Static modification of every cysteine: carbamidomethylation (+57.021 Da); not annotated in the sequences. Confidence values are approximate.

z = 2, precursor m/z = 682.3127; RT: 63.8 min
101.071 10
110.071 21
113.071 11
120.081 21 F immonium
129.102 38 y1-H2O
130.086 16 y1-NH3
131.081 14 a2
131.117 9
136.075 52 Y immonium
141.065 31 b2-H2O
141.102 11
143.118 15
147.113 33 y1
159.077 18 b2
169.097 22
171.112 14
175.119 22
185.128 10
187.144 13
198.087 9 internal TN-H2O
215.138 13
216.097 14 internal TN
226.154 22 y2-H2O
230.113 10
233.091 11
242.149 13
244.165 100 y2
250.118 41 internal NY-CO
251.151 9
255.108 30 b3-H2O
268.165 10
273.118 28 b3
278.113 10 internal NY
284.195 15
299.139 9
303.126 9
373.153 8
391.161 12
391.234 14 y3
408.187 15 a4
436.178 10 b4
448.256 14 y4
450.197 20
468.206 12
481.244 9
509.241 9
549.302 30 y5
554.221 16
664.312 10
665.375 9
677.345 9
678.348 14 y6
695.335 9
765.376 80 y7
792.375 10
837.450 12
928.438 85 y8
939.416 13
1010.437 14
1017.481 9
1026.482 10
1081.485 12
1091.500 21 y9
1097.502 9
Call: GTNYYSETGFPK
Posterior probability: 0.99
Close rivals: -
Error: +1.2 ppm; Matched intensity: 62%; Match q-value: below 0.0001; From protein: Tetraspanin-6 (Tspan6, O70401); Position in protein: 164-175; Precursor neutral mass: 1362.611 Da; Order not shown by the fragments: G1-T2

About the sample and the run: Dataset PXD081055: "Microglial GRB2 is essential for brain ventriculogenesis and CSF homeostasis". The sample was sourced from Mus musculus. Sample conditions: material: whole brain; genotype: wild type (Grb2 fl/fl control). Peptides were generated by digestion with trypsin. Instrument: Q Exactive Plus, HCD.